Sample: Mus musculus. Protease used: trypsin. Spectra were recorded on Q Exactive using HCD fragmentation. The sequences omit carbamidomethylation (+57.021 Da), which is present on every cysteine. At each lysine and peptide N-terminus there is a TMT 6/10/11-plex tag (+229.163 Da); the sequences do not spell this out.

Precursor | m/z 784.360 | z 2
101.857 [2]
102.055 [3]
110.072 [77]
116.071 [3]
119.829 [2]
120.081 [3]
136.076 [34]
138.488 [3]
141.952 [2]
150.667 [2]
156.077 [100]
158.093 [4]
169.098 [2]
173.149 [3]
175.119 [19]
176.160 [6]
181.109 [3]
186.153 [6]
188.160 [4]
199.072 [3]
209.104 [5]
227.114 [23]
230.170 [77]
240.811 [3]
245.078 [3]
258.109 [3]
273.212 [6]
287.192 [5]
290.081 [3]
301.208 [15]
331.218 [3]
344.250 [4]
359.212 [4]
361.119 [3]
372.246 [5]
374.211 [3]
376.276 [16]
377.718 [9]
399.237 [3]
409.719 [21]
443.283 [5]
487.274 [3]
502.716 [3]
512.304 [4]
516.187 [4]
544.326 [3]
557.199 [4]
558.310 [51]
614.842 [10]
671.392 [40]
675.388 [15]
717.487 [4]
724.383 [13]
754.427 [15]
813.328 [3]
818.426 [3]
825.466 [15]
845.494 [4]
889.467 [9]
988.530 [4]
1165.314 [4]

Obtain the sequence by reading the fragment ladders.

With m/z 784.360 and charge 2+, the precursor has a neutral mass of 1566.705 Da.

y ladder, read from the C-terminal end, beginning with water plus a proton (19.018):
y1 156.077: +137.059 = H
y2 227.114: +71.037 = A
y4 516.187: +289.073 = a gap that fits C(+57.02) + E (order open)
The whole peptide (MH+) lies 1051.53 above the last y ion, matching residues left unassigned

We read the b series from the N-terminus, starting from a proton (1.007):
b1 301.208: +300.201 = A with the terminal +229.16
b2 372.246: +71.038 = A
b3 443.283: +71.037 = A
b4 558.310: +115.027 = D
b5 671.392: +113.082 = L/I
b6 818.426: +147.034 = M(+15.99)
b7 889.467: +71.041 = A

Across the two ladders, b 889.467 to the complement of y 516.187: 163.07 = Y

From these steps alone: AAADLM[Oxidation]AY[289.073 Da]AH. Each L may be isoleucine.

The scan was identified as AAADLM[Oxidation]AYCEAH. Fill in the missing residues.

The gap of 289.073 is C[Carbamidomethyl]E, calculated 289.073.
Total: 1566.701 Da calculated, 1566.705 Da from the precursor.

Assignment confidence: 0.99
Peak identities:
- imm E, 102.055
- imm H, 110.072
- imm Y, 136.076
- y1, 156.077
- y2-H2O, 209.104
- y2, 227.114
- intact tag, 230.170
- internal-AAD, 258.109
- a1, 273.212
- internal-CE, 290.081
- b1, 301.208
- a2, 344.250
- internal-CEA, 361.119
- b2, 372.246
- b3, 443.283
- y4, 516.187
- b4, 558.310
- b5, 671.392
- b6-CH4SO, 754.427
- b6, 818.426
- b7-CH4SO, 825.466
- b7, 889.467
- b8-CH4SO, 988.530